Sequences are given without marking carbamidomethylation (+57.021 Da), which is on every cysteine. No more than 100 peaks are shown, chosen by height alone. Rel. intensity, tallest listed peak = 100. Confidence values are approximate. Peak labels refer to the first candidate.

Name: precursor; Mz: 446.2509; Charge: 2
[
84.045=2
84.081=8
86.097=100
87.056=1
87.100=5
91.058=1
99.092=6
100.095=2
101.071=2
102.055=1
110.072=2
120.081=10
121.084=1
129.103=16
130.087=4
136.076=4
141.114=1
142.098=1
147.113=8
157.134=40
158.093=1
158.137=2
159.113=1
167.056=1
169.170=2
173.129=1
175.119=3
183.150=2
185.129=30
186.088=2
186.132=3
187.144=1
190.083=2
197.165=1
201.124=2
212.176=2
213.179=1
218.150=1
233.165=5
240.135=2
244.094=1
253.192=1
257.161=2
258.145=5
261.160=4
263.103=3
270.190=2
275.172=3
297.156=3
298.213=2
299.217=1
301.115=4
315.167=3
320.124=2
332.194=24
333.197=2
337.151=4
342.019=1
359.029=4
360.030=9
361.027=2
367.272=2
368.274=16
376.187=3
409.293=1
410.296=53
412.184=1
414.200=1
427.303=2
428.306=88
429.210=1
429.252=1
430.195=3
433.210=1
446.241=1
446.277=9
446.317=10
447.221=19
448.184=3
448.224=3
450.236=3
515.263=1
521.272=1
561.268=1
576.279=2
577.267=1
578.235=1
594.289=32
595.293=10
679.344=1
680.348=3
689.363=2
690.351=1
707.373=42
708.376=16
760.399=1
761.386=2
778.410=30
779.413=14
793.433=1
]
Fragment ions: immonium Q-NH3 at 84.045, immonium K-NH3 at 84.081, immonium L/I at 86.097, immonium L/I 13C at 87.100, immonium Q at 101.071, immonium F at 120.081, immonium F 13C at 121.084, y1-H2O at 129.103, y1-NH3 at 130.087, y1 at 147.113, a2 at 157.134, a2 13C at 158.137, b2 at 185.129, b2 13C at 186.132, y2-H2O at 257.161, y2-NH3 at 258.145, int FN[Deamidated] at 263.103, y2 at 275.172, int FN[Deamidated]G at 320.124, b3 at 332.194, b3 13C at 333.197, int N[Deamidated]GIQ at 414.200, b4-H2O at 429.210, b4-NH3 at 430.195, int FN[Deamidated]GI at 433.210, y6-NH3 at 690.351, y6 at 707.373, y6 13C at 708.376, y7-NH3 at 761.386, y7 at 778.410, y7 13C at 779.413
Top candidate: LAFN[Deamidated]GIQK
Certainty: 0.98
PTMs: deamidation on N4 | Precursor mass error: +1.2 ppm | Measured neutral mass: 890.487 Da

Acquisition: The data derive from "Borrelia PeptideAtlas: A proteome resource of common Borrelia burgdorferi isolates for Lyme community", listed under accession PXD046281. organism=Borreliella burgdorferi. The sample: run type: fraction series; strain: B31-5A4; extract: total proteome, high pH reversed-phase fractionation; fraction: fraction 4.